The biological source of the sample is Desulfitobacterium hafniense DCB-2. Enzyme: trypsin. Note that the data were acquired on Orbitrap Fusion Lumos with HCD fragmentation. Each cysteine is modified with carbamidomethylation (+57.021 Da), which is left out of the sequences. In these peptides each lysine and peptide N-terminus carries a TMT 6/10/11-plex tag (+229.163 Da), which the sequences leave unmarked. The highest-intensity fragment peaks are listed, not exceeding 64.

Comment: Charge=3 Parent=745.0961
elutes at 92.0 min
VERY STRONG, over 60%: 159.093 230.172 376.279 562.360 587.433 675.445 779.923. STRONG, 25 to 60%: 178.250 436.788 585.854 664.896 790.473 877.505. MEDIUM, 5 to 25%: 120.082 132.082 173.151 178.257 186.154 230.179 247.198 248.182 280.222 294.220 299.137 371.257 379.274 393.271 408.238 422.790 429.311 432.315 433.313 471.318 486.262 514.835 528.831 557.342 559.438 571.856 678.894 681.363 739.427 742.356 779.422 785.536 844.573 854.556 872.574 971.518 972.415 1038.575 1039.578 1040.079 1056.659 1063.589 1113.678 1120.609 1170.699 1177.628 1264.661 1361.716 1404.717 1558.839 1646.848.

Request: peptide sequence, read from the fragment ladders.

Precursor neutral mass is 2232.266 Da (m/z 745.0961, charge state 3+).

y ladder, read from the C-terminal end, beginning with water plus a proton (19.018):
y1 376.279: +357.261 = K(+229.16)
y2 562.360: +186.081 = W
y3 675.445: +113.085 = L/I
y4 790.473: +115.028 = D
y5 877.505: +87.032 = S
y6 1063.589: +186.084 = W
y7 1120.609: +57.020 = G
y8 1177.628: +57.019 = G
y9 1264.661: +87.033 = S
y10 1361.716: +97.055 = P
y? 1646.848: +285.132 = a gap consistent with E + R, or V + W
Remainder from the last y ion to MH+: 586.43 = K(+229.16) with the terminal +229.16

b ladder (N-terminus first), start = proton (1.007):
b1 587.433: +586.426 = K(+229.16) with the terminal +229.16
b3 785.536: +198.103 = a gap consistent with P + T
b4 872.574: +87.038 = S
b6 1056.659: +184.085 = a gap consistent with P + S
b7 1113.678: +57.019 = G
b8 1170.699: +57.021 = G
b? 1558.839: +388.140 = an open gap
How far from the last b ion to MH+ minus water? 656.42 = an open gap

These singly charged ions give only part of the sequence: K<gap 198.103>SPSGGWSDLWK. L = Leu or Ile.

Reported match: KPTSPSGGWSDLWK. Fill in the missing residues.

PT accounts for the 198.103 gap (calc. 198.100).
Whole peptide: calculated 2232.251 Da, measured 2232.266.

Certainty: 99%
Peak identities: 376.279 y1, 562.360 y2, 675.445 y3, 790.473 y4, 877.505 y5, 1063.589 y6, 1120.609 y7, 1177.628 y8, 1264.661 y9, 1361.716 y10, 681.363 y10^2, 1646.848 y13, 587.433 b1, 294.220 b1^2, 785.536 b3, 393.271 b3^2, 872.574 b4, 436.788 b4^2, 1056.659 b6, 528.831 b6^2, 1113.678 b7, 557.342 b7^2, 1170.699 b8, 585.854 b8^2, 678.894 b9^2, 1558.839 b11, 779.923 b11^2, 854.556 b4-18, 559.438 a1, 844.573 a4, 739.427 precursor-17^3, 299.137 int PSGG, 159.093 Imm-W, 230.172 cleaved tag